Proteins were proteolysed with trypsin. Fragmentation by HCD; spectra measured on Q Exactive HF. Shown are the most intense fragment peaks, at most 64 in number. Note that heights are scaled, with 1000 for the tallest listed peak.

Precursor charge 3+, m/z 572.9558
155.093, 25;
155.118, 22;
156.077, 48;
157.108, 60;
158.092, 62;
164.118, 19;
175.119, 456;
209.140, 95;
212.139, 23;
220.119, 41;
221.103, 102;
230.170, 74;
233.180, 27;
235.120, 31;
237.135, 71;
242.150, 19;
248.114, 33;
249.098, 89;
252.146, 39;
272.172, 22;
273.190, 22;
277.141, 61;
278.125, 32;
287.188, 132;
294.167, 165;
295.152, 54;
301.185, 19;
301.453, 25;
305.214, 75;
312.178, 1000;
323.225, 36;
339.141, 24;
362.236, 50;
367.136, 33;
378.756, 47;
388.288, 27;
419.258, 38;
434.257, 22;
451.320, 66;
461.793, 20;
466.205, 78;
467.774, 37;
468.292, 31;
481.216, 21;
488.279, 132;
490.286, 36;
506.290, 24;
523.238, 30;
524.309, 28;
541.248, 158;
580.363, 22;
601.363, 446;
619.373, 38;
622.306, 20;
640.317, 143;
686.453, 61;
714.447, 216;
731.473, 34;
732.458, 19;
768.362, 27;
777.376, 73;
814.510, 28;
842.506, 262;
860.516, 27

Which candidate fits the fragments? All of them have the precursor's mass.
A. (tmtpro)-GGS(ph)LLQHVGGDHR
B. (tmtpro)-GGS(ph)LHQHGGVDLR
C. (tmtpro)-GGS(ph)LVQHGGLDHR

Answer: A

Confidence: 0.99
Interpreted peaks:
y2	312.178
y1	175.119
b4-H3PO4	601.363
b6-H3PO4	842.506
b5-H3PO4	714.447
y2-H2O	294.167
y5	541.248
y6	640.317
b3-H3PO4	488.279
int HV-CO	209.140
tag ion	305.214
y7	777.376
int HV	237.135
y1-NH3	158.092
y1-H2O	157.108
y2-NH3	295.152
b1	362.236
b2	419.258
b7-H3PO4^2+	490.286
int GGDH	367.136
y5-H2O	523.238
y6-H2O	622.306
int LQ	242.150